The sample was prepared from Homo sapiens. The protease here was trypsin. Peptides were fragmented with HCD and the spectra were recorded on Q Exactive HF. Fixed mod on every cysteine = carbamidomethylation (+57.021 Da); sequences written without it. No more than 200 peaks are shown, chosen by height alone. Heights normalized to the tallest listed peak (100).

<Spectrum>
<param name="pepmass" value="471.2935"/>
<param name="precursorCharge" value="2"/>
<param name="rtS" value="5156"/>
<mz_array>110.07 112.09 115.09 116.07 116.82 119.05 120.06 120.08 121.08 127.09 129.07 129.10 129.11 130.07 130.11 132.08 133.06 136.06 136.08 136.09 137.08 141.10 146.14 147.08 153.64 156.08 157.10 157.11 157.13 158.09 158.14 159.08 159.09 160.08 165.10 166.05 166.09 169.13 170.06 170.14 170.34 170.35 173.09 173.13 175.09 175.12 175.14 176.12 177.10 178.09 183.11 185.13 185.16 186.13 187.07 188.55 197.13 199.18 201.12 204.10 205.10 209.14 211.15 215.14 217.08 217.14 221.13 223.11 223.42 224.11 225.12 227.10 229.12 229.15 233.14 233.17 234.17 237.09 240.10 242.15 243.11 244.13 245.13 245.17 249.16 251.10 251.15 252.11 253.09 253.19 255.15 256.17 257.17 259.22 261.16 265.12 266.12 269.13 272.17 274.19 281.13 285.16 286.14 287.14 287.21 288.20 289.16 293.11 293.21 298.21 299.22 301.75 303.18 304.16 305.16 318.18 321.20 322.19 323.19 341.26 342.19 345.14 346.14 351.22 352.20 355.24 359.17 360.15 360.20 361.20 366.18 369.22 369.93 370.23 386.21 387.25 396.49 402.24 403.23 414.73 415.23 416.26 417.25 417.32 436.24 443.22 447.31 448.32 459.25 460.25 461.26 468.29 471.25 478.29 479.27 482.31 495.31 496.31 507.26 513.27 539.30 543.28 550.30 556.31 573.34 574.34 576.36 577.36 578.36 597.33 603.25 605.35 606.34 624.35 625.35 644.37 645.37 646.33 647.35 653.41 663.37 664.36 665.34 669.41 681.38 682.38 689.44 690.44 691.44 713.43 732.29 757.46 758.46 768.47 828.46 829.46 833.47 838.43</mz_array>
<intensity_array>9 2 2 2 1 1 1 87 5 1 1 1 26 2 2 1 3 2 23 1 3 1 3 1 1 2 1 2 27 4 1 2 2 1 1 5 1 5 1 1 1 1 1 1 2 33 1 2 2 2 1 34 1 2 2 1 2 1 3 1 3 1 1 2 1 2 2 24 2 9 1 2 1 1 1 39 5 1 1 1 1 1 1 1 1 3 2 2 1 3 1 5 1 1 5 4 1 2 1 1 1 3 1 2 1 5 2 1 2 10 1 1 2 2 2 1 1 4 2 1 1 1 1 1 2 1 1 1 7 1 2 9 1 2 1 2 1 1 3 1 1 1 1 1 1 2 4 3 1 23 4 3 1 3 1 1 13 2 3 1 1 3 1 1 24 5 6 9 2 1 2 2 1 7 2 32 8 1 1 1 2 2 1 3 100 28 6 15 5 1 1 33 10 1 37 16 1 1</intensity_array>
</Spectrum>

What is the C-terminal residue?
Arginine, symbol R.

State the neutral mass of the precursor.
Using (m/z − 1.00728) × 2, the mass is 940.572 Da.

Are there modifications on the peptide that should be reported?
No, nothing to report.

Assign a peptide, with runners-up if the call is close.
IALALGVER
Probability correct: 99%

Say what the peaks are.
b2 at 185.13 | y7 at 757.46 | y1 at 175.12 | y6 at 644.37 | a2 at 157.13 | y5 at 573.34 | y4 at 460.25 | y7 isotope at 758.46 | b3 at 298.21 | y6 isotope at 645.37 | int(ALA) at 256.17 | y5 isotope at 574.34 | y4 isotope at 461.26 | y1-NH3 at 158.09 | y3 at 403.23 | immonium R-NH3 at 112.09 | y2-NH3 at 287.14 | y1 isotope at 176.12 | b2 isotope at 186.13 | y2 at 304.16 | y1-H2O at 157.11 | y4-NH3 at 443.22 | int(ALG) at 242.15 | a2 isotope at 158.14 | b3 isotope at 299.22 | int(ALA) isotope at 257.17 | y5-NH3 at 556.31 | int(LALG) at 355.24 | int(GVE) at 286.14

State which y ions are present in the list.
y1, y2, y3, y4, y5, y6 and y7.

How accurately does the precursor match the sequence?
Error in ppm: +2.0 (calculated m/z 471.2926).